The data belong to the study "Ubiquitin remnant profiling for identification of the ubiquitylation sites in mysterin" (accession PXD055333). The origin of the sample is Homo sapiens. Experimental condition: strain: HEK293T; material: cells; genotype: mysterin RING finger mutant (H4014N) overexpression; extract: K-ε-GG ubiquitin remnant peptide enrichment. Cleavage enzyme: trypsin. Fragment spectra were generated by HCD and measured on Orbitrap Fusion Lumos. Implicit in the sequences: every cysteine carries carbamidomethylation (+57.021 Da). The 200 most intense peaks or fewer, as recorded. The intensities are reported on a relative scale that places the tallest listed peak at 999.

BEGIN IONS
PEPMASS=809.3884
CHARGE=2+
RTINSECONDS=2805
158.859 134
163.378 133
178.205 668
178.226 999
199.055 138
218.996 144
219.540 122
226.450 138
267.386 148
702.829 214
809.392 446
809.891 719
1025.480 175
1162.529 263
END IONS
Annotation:
ion	m/z
y8	1025.480
y9	1162.529
y10^2	702.829
p^2	809.392
p^2 13C	809.891
Assignment: NVK[GG]HFVLDECDK (90%)
Modifications: a diglycine remnant of ubiquitin on K3
Chemical formula: C69H108N20O23S
Calculated monoisotopic mass: 1616.7617 Da
Precursor mass error: +0.3 ppm
Intensity explained: 41%
Cleavages seen: 3 of 11
Residues whose order the peaks leave open: N1-V2, F5-K12